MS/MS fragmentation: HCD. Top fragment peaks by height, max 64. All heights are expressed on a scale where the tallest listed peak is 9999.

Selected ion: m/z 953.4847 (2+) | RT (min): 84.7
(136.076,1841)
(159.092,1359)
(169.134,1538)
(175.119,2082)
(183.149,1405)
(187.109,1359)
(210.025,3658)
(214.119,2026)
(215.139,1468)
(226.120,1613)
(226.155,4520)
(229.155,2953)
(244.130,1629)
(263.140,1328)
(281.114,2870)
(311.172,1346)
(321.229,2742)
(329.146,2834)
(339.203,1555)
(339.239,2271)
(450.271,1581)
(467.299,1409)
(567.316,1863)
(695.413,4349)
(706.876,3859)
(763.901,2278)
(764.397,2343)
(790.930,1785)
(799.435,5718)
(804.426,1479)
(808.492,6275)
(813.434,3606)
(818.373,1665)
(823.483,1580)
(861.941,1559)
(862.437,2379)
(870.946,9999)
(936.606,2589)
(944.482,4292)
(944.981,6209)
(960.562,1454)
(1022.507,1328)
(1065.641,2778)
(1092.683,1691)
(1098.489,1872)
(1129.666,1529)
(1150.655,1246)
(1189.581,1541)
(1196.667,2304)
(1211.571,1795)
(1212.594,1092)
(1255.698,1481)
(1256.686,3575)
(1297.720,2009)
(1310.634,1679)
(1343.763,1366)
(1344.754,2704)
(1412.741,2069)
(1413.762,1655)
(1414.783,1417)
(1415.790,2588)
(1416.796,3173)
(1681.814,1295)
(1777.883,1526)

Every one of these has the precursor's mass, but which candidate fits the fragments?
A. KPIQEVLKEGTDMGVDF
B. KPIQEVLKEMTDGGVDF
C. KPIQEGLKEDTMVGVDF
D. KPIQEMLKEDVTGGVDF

(B)

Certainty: near certain
Fragment ions:
870.946  b16²⁺
808.492  b7
944.981  precursor-NH3²⁺
226.155  b2
695.413  b6
944.482  precursor-H2O²⁺
706.876  b12²⁺
813.434  b15²⁺
281.114  y2
329.146  DGGV internal
1065.641  b9
321.229  b3-H2O
936.606  b8
862.437  b16-NH3²⁺
764.397  b14²⁺+i
1196.667  b10
763.901  b14²⁺
339.239  b3
1412.741  b12
214.119  GGV internal
1297.720  b11
1098.489  y10
567.316  PIQEV internal
1211.571  y11
1310.634  y12
450.271  b4-NH3
861.941  b16-H2O²⁺
339.203  PIQ internal
1777.883  y16
804.426  b15-H2O²⁺
467.299  b4